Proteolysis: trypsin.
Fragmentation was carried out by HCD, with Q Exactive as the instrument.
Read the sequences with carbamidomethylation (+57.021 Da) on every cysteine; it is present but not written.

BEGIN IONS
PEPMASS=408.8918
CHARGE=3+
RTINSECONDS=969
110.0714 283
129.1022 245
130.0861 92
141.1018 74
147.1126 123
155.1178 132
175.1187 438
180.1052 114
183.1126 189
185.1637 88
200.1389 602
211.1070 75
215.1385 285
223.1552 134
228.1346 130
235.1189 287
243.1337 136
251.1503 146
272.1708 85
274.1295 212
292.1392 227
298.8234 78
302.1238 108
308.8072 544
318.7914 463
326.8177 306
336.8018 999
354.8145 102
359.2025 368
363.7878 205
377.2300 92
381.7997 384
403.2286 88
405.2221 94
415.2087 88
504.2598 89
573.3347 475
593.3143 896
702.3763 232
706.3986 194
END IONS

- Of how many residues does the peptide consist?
  Peptide length = 11 residues.

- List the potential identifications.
  NLGPHLPHPSR, firm, 99%

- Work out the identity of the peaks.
  110.0714 [imm(H)], 175.1187 [y1], 180.1052 [y3^2], 200.1389 [a2], 211.1070 [b2-NH3], 228.1346 [b2], 292.1392 [internal GPH], 359.2025 [y3], 405.2221 [internal LGPH], 593.3143 [y5], 706.3986 [y6]